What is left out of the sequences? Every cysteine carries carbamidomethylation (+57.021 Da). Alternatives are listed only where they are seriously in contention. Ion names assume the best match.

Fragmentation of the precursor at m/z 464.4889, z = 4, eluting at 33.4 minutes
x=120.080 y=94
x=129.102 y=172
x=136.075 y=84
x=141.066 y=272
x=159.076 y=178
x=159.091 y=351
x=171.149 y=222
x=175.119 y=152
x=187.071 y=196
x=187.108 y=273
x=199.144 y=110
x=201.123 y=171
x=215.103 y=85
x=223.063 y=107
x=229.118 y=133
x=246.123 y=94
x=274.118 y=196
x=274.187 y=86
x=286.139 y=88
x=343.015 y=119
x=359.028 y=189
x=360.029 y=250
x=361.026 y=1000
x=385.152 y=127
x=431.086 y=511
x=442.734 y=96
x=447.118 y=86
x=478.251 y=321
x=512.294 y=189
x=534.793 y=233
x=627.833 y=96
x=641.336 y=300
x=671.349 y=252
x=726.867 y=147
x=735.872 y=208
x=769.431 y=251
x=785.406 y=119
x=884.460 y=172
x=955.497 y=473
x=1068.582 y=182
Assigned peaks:
955.497	y8
159.091	immonium W
478.251	y8^2
641.336	y5
187.108	int. DV-28
671.349	y11^2
769.431	y6
534.793	y9^2
171.149	int. VV-28
735.872	y12^2
274.118	int. SW
187.071	b2
512.294	y4
1068.582	y9
159.076	a2
884.460	y7
201.123	int. VE-28
175.119	y1
726.867	y12-18^2
229.118	int. VE
785.406	y13^2
199.144	int. VV
442.734	y7^2
627.833	y10^2
246.123	int. SW-28
286.139	b3
274.187	y2
215.103	int. DV
Proposed sequence: ADVVESWIADKETHVR
Posterior probability: 99%
Molecular formula: C81H127N23O27 | Theoretical neutral mass: 1853.9272 Da | Mass error: -0.4 ppm | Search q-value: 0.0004 | Precursor neutral mass: 1853.926 Da | Order taken from the database: A1-D2, T13-H14

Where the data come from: The enzyme used for digestion was trypsin. The mass spectrometer was Orbitrap Fusion.